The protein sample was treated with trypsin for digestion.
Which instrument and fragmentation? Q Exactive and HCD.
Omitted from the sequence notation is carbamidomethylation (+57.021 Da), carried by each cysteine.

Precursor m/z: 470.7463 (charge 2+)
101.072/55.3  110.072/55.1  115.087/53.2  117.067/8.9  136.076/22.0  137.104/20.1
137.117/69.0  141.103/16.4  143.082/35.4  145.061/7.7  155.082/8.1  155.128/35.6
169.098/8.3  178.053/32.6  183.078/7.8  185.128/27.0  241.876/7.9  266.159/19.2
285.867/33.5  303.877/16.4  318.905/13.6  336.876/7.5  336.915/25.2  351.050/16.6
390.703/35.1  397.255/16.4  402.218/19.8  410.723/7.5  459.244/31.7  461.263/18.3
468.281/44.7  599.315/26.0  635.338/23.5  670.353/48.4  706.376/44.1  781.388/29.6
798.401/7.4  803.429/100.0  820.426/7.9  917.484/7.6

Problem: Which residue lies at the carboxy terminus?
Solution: K (lysine).

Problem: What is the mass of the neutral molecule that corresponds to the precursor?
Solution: Mass (neutral) 939.478 Da, computed as (m/z − 1.00728) × 2.

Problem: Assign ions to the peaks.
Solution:
- immonium Q, 101.072
- a2, 115.087
- y1-H2O, 137.117
- b2, 143.082
- y1, 155.128
- y2-H2O, 266.159
- y7-H2O++, 390.703
- y3, 397.255
- y5, 599.315
- y6, 670.353
- y7-NH3, 781.388

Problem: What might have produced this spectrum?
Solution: AAQASDLEK(+8.01)
How sure: confident

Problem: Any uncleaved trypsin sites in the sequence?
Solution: None.

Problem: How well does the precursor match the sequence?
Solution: m/z calculated: 470.7449. Resulting error: +2.9 ppm.

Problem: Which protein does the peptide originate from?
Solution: Transaldolase (TALDO1, P37837, Homo sapiens), residues 278 to 286.

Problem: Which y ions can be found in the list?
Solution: y1, y3, y5 and y6.